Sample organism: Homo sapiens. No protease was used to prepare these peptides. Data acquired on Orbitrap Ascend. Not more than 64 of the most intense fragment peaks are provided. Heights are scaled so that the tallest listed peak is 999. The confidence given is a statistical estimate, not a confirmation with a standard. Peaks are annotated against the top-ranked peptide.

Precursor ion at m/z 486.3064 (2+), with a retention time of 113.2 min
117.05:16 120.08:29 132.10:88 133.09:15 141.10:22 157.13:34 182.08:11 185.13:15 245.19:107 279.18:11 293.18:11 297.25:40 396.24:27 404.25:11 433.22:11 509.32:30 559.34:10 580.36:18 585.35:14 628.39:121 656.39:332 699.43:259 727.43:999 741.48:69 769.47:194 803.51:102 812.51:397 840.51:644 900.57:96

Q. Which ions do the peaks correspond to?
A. 132.10 [y1 +L], 245.19 [y2 +L], 803.51 [y7], 900.57 [y8 +P], 396.24 [b4], 509.32 [b5 +L], 656.39 [b6 +F], 727.43 [b7 +A], 840.51 [b8 +L], 141.10 [a2], 628.39 [a6], 699.43 [a7], 812.51 [a8], 157.13 [AL-CO internal], 185.13 [AL internal], 585.35 [PARLF internal], 120.08 [F immonium]

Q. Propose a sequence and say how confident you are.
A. APARLFALL, 0.99

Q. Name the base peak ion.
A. Ion b7 is the peak at m/z 727.43: the first 7 residues (APARLFA), charge 1+.

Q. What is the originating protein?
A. Syndecan-4 (SDC4, P31431), residues 2 to 10.

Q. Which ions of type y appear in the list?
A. y1, y2, y7 and y8.